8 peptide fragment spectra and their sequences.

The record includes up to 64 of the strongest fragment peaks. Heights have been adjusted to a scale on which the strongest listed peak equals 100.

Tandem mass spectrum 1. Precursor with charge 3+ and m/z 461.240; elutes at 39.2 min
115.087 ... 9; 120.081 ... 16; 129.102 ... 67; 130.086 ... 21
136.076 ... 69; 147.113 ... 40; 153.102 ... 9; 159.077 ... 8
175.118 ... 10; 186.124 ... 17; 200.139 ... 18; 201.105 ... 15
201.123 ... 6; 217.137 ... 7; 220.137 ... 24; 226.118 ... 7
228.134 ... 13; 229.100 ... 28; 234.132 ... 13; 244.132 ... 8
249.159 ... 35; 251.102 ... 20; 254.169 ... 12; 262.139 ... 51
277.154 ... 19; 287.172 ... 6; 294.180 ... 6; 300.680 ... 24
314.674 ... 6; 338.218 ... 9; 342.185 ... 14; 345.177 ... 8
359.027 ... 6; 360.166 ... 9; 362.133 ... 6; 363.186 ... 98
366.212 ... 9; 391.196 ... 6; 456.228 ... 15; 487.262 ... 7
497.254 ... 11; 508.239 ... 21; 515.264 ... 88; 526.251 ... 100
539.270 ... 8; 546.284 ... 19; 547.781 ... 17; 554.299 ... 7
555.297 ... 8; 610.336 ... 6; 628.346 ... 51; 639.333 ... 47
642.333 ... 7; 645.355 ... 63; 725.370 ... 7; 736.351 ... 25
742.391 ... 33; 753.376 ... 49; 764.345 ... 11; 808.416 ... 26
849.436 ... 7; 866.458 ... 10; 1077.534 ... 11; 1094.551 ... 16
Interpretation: TGKPMINLYTDK with an M+1 precursor
Match confidence: fairly high, 90%
Lower-ranked matches: none found
Marked peaks:
- 147.113: y1
- 262.139: y2
- 363.186: y3
- 526.251: y4
- 639.333: y5
- 753.376: y6
- 866.458: y7
- 1094.551: y9
- 547.781: y9++
- 159.077: b2
- 287.172: b3
- 515.264: b5
- 628.346: b6
- 314.674: b6++
- 742.391: b7
- 129.102: y1-H2O
- 130.086: y1-NH3
- 345.177: y3-H2O
- 508.239: y4-H2O
- 736.351: y6-NH3
- 849.436: y7-NH3
- 1077.534: y9-NH3
- 539.270: y9-NH3++
- 366.212: b4-H2O
- 497.254: b5-H2O
- 610.336: b6-H2O
- 725.370: b7-NH3
- 186.124: int GK
- 200.139: int IN-CO
- 201.105: int PM-CO
- 228.134: int IN
- 229.100: int PM
- 249.159: int LY-CO
- 277.154: int LY
- 342.185: int PMI
- 391.196: int NLY
- 456.228: int PMIN
- 136.076: imm(Y)

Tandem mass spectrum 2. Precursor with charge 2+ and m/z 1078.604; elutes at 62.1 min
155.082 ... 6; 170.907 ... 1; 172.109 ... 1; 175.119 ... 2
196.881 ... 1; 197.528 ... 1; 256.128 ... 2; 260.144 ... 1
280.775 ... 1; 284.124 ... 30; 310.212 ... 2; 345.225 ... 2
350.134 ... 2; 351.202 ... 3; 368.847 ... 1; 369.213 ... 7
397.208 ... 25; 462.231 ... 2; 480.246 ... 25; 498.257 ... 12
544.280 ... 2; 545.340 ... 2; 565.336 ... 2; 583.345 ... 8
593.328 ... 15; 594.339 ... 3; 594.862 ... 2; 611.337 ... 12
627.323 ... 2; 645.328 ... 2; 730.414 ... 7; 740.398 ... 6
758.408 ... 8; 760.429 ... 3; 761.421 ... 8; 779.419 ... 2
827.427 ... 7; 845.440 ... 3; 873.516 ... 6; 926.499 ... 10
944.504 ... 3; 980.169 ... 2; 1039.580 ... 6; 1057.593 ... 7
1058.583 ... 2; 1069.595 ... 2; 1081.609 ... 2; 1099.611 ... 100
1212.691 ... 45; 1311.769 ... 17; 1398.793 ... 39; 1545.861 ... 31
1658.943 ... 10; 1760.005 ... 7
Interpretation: PGELTLFSVLPELSQSLGLR
Match confidence: high, 99%
Lower-ranked matches: none found
Marked peaks:
- 175.119: y1
- 345.225: y3
- 545.340: y5
- 760.429: y7
- 873.516: y8
- 1099.611: y10
- 1212.691: y11
- 1311.769: y12
- 1398.793: y13
- 1545.861: y14
- 1658.943: y15
- 1760.005: y16
- 155.082: b2
- 284.124: b3
- 397.208: b4
- 498.257: b5
- 611.337: b6
- 758.408: b7
- 845.440: b8
- 944.504: b9
- 1057.593: b10
- 1081.609: y10-H2O
- 480.246: b5-H2O
- 593.328: b6-H2O
- 740.398: b7-H2O
- 827.427: b8-H2O
- 926.499: b9-H2O
- 1039.580: b10-H2O
- 256.128: a3
- 369.213: a4
- 583.345: a6
- 730.414: a7
- 1069.595: parent-H2O++
- 310.212: int VLP

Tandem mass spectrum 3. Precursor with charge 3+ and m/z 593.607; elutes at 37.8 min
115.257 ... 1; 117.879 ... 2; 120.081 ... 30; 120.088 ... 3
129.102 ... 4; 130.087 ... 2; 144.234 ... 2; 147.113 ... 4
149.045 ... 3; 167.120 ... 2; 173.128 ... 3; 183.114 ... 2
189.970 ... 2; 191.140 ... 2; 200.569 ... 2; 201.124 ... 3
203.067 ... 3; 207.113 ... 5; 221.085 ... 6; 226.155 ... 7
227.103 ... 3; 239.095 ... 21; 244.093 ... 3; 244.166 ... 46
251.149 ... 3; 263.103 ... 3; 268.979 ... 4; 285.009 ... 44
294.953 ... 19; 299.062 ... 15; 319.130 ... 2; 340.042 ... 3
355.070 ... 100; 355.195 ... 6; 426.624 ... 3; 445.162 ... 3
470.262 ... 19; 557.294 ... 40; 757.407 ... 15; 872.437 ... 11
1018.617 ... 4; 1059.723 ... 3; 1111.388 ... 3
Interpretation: IDQDNSSFDSLSPEPK
Match confidence: fairly high, 90%
Lower-ranked matches: none found
Marked peaks:
- 147.113: y1
- 244.166: y2
- 470.262: y4
- 557.294: y5
- 757.407: y7
- 872.437: y8
- 129.102: y1-H2O
- 130.087: y1-NH3
- 226.155: y2-H2O
- 355.195: y3-H2O
- 201.124: a2
- 120.081: imm(F)

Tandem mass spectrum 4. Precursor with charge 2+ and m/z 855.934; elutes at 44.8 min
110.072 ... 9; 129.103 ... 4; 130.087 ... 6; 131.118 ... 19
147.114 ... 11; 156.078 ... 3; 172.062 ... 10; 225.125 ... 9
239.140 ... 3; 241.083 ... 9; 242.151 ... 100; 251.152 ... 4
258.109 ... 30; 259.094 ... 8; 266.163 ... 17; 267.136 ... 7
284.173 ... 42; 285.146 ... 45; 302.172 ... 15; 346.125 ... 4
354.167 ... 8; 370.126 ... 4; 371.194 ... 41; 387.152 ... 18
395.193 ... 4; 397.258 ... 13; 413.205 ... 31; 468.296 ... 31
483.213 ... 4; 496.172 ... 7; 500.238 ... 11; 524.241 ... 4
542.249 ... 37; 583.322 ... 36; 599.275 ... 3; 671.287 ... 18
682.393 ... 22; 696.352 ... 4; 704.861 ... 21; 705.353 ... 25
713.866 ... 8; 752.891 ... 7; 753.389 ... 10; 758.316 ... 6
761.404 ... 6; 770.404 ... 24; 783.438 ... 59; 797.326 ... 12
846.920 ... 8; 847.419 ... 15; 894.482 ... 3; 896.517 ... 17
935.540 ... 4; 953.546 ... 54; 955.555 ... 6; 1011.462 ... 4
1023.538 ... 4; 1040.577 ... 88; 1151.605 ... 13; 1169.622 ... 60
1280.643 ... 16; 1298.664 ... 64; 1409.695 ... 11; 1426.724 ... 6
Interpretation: (ac)-ELQEESGLTVDALHK
Match confidence: high, 99%
Lower-ranked matches: none found
Marked peaks:
- 147.114: y1
- 284.173: y2
- 397.258: y3
- 468.296: y4
- 583.322: y5
- 682.393: y6
- 783.438: y7
- 896.517: y8
- 953.546: y9
- 1040.577: y10
- 1169.622: y11
- 1298.664: y12
- 1426.724: y13
- 713.866: y13++
- 770.404: y14++
- 172.062: b1
- 285.146: b2
- 413.205: b3
- 542.249: b4
- 671.287: b5
- 758.316: b6
- 129.103: y1-H2O
- 130.087: y1-NH3
- 266.163: y2-H2O
- 935.540: y9-H2O
- 1151.605: y11-H2O
- 1280.643: y12-H2O
- 704.861: y13-H2O++
- 705.353: y13-NH3++
- 761.404: y14-H2O++
- 267.136: b2-H2O
- 395.193: b3-H2O
- 524.241: b4-H2O
- 1011.462: b9-H2O
- 1409.695: b13-H2O
- 847.419: parent-NH3++
- 241.083: int EE-H2O
- 242.151: int LQ
- 251.152: int LH
- 258.109: int QE
- 259.094: int EE
- 346.125: int EES
- 371.194: int LQE
- 387.152: int QEE
- 500.238: int LQEE
- 110.072: imm(H)

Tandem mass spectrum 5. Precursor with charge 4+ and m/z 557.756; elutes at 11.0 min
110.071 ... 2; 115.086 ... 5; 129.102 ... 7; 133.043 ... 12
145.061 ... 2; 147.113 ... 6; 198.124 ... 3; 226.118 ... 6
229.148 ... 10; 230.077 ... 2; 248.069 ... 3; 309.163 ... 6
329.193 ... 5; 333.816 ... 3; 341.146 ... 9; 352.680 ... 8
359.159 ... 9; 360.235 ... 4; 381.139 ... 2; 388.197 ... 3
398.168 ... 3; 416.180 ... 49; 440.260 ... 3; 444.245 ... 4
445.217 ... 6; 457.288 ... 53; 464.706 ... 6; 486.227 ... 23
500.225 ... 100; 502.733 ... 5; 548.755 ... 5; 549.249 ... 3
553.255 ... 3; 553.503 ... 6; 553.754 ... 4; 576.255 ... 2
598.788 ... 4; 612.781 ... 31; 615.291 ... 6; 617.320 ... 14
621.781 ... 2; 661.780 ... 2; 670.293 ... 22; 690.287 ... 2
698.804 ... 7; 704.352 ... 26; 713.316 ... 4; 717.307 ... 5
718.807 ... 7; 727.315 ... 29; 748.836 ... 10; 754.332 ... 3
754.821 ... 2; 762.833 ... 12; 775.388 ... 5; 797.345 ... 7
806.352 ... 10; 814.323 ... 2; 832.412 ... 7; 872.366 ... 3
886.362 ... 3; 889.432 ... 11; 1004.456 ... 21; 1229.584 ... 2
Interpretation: RREC(cam)DNPAPQN(deam)GGASC(cam)PGRK
Match confidence: high, 99%
Lower-ranked matches: none found
Marked peaks:
- 147.113: y1
- 360.235: y3
- 457.288: y4
- 229.148: y4++
- 617.320: y5
- 309.163: y5++
- 704.352: y6
- 352.680: y6++
- 775.388: y7
- 388.197: y7++
- 832.412: y8
- 889.432: y9
- 445.217: y9++
- 1004.456: y10
- 502.733: y10++
- 615.291: y12++
- 717.307: b5
- 359.159: b5++
- 416.180: b6++
- 464.706: b7++
- 500.225: b8++
- 333.816: b8+++
- 548.755: b9++
- 612.781: b10++
- 670.293: b11++
- 698.804: b12++
- 727.315: b13++
- 762.833: b14++
- 806.352: b15++
- 886.362: b16++
- 129.102: y1-H2O
- 440.260: y4-NH3
- 814.323: b6-NH3
- 661.780: b11-NH3++
- 690.287: b12-NH3++
- 718.807: b13-NH3++
- 797.345: b15-H2O++
- 553.255: parent-H2O++++
- 553.503: parent-NH3++++
- 198.124: int PQ-CO
- 226.118: int PQ
- 230.077: int DN
- 248.069: int SC(cam)
- 341.146: int PQN(deam)
- 398.168: int DNPA
- 133.043: imm(C(cam))
- 553.754: parent-NH3++++ 13C

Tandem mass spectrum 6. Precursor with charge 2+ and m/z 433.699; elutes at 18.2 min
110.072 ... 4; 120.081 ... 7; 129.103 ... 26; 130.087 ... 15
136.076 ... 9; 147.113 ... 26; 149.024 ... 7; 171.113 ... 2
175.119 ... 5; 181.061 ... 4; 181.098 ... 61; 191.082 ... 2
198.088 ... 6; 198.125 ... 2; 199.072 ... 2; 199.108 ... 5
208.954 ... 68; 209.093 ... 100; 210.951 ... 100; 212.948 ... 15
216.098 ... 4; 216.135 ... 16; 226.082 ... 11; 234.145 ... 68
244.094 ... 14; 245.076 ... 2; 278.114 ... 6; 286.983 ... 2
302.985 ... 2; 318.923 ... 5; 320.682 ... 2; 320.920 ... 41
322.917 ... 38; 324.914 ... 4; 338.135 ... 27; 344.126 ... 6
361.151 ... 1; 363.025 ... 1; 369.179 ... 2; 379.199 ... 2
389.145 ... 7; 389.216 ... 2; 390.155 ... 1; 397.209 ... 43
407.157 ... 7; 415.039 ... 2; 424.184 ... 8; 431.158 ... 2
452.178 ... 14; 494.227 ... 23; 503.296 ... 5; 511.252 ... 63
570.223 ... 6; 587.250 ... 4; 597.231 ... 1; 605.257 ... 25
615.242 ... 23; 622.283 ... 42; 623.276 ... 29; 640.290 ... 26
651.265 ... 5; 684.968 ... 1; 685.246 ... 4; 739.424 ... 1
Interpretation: EPENYSK
Match confidence: high, 99%
Lower-ranked matches: none found
Marked peaks:
- 147.113: y1
- 234.145: y2
- 397.209: y3
- 511.252: y4
- 640.290: y5
- 369.179: y6++
- 129.103: y1-H2O
- 130.087: y1-NH3
- 216.135: y2-H2O
- 379.199: y3-H2O
- 494.227: y4-NH3
- 622.283: y5-H2O
- 209.093: b2-H2O
- 338.135: b3-H2O
- 452.178: b4-H2O
- 615.242: b5-H2O
- 199.108: a2
- 216.098: int EN-CO
- 226.082: int EN-H2O
- 244.094: int EN
- 278.114: int NY
- 389.145: int ENY-H2O
- 407.157: int ENY
- 136.076: imm(Y)

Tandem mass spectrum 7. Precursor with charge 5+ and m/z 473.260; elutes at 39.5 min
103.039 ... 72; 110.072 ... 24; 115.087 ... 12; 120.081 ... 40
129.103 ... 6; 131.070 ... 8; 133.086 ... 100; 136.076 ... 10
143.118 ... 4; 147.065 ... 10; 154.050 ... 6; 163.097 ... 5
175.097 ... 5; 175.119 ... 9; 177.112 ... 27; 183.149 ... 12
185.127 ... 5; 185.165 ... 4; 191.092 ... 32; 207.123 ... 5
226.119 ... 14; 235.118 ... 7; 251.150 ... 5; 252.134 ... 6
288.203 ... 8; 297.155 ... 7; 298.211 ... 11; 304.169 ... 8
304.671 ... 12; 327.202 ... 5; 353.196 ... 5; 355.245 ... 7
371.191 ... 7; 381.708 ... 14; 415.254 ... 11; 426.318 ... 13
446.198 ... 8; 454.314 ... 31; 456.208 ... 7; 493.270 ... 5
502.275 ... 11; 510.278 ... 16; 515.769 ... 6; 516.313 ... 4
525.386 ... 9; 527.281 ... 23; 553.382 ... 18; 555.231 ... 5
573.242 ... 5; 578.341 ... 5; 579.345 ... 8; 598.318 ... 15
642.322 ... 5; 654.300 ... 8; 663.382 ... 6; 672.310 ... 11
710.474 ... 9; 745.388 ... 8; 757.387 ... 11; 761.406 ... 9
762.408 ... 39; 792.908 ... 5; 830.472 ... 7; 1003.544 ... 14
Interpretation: RVVVVPQAPEFHPGSHTVLHR
Match confidence: fairly high, 90%
Lower-ranked matches: none found
Marked peaks:
- 175.119: y1
- 1003.544: y9
- 502.275: y9++
- 757.387: y13++
- 792.908: y14++
- 355.245: b3
- 454.314: b4
- 553.382: b5
- 493.270: y9-H2O++
- 120.081: b2-NH3++
- 426.318: a4
- 525.386: a5
- 297.155: int PQA
- 298.211: int VVV
- 110.072: imm(H)

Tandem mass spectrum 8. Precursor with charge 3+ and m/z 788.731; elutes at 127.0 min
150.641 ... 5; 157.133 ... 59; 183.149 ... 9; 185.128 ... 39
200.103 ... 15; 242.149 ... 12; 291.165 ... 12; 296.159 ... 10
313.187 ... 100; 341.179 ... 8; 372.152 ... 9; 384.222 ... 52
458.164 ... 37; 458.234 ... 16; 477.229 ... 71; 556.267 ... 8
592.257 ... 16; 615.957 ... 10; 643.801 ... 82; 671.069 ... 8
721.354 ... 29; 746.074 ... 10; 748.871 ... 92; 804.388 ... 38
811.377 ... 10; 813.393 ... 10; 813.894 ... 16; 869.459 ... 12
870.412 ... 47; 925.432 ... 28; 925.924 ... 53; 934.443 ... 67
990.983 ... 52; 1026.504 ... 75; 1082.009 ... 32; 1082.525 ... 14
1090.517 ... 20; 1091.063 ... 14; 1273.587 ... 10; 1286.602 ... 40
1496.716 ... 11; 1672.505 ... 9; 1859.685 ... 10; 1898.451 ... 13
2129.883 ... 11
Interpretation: ALQALQNEPIPERSPQN(deam)GESGK
Match confidence: high, 99%
Lower-ranked matches: none found
Marked peaks:
- 291.165: y3
- 477.229: y5
- 592.257: y6
- 1286.602: y12
- 643.801: y12++
- 1496.716: y14
- 748.871: y14++
- 813.393: y15++
- 870.412: y16++
- 934.443: y17++
- 990.983: y18++
- 1026.504: y19++
- 185.128: b2
- 313.187: b3
- 384.222: b4
- 804.388: y15-H2O++
- 925.432: y17-H2O++
- 925.924: y17-NH3++
- 1082.009: y20-NH3++
- 296.159: b3-NH3
- 157.133: a2
- 200.103: int QA
- 242.149: int LQ
- 372.152: int QNE
- 813.894: y15++ 13C

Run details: The biological source of the sample is Homo sapiens. The proteins underwent trypsin digestion. Ion dissociation was performed by HCD.